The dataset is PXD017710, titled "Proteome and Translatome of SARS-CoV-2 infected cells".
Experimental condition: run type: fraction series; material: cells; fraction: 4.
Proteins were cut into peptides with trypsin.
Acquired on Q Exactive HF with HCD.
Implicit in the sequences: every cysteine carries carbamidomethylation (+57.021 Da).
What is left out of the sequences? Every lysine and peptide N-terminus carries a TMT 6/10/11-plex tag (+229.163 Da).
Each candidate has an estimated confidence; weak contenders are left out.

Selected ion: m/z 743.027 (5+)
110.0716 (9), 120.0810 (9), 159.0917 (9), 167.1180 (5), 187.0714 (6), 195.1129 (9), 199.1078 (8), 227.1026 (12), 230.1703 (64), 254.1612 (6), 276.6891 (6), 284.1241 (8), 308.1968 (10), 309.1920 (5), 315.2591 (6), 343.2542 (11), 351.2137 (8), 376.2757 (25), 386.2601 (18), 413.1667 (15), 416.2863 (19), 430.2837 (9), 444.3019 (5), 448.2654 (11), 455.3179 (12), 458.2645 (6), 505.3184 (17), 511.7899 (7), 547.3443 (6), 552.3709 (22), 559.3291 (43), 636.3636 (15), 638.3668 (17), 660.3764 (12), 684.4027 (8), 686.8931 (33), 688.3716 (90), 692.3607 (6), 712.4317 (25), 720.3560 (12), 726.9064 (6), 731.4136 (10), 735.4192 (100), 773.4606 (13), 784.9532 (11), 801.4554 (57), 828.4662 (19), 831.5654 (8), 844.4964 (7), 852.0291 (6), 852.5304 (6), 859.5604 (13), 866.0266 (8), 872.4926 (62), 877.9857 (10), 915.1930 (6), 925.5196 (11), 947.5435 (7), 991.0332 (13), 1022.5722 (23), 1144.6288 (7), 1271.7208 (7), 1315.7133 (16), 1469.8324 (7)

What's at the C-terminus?
Lysine, symbol K.

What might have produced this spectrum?
LTDELAPPKPPLPEGEVPPPRPPPPEEK, 0.99

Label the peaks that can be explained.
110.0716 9 ?
120.0810 9 ?
159.0917 9 ?
167.1180 5 int(PP-CO)
187.0714 6 int(EG)
195.1129 9 int(PP)
199.1078 8 int(PE-CO)
227.1026 12 int(PE)
230.1703 64 whole tag
254.1612 6 int(PR)
276.6891 6 ?
284.1241 8 int(PEG)
308.1968 10 int(PPL)
309.1920 5 ?
315.2591 6 a1
343.2542 11 b1
351.2137 8 int(PPR)
376.2757 25 y1
386.2601 18 ?
413.1667 15 int(PEGE)
416.2863 19 ?
430.2837 9 ?
444.3019 5 b2
448.2654 11 int(PPPR)
455.3179 12 int(PK)
458.2645 6 y10+++
505.3184 17 y2
511.7899 7 y7++
547.3443 6 ?
552.3709 22 int(PPK)
559.3291 43 b3
636.3636 15 ?
638.3668 17 y9++
660.3764 12 a4
684.4027 8 ?
686.8931 33 y10++
688.3716 90 b4
692.3607 6 ?
712.4317 25 b9++
720.3560 12 ?
726.9064 6 y11-NH3++
731.4136 10 y4
735.4192 100 y11++
773.4606 13 a5
784.9532 11 y12++
801.4554 57 b5
828.4662 19 y5
831.5654 8 ?
844.4964 7 a6
852.0291 6 ?
852.5304 6 ?
859.5604 13 int(PPKPPL)
866.0266 8 b12++
872.4926 62 b6
877.9857 10 y14++
915.1930 6 ?
925.5196 11 y6
947.5435 7 ?
991.0332 13 y16++
1022.5722 23 y7
1144.6288 7 y19++
1271.7208 7 ?
1315.7133 16 ?
1469.8324 7 y11